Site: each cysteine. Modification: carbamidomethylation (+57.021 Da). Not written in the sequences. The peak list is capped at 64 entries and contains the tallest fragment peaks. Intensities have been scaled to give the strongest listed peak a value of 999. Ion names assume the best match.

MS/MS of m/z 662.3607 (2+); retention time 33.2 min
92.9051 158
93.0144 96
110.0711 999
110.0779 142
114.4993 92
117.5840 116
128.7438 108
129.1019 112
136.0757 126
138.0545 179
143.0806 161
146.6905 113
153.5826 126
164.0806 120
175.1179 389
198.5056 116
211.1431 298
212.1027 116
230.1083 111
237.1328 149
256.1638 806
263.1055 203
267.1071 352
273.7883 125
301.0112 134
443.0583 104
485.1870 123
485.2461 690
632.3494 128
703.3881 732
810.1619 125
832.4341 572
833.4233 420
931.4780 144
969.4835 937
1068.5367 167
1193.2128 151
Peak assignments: {"immonium H": 110.0711, "y8": 969.4835, "b3": 256.1638, "y6": 703.3881, "y8++": 485.2461, "y7": 832.4341, "y1": 175.1179, "internal HE": 267.1071, "b2": 143.0806, "internal VH": 237.1328, "y5": 632.3494}
Top hit: AALVHEAVVMQR, 0.99
Modified residues: none
Chemical formula: C57H98N18O16S
Precursor mass error: -4.6 ppm
Share of listed intensity explained: 61%
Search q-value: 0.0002
Protein: Large ribosomal subunit protein uL4 (rplD, A0A0K2G9L7)
Protein positions: 30-41
Order not shown by the fragments: V8-Q11

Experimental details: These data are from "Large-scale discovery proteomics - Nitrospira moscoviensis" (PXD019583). Sample origin: Nitrospira moscoviensis. The protease used was trypsin. The data come from Q Exactive.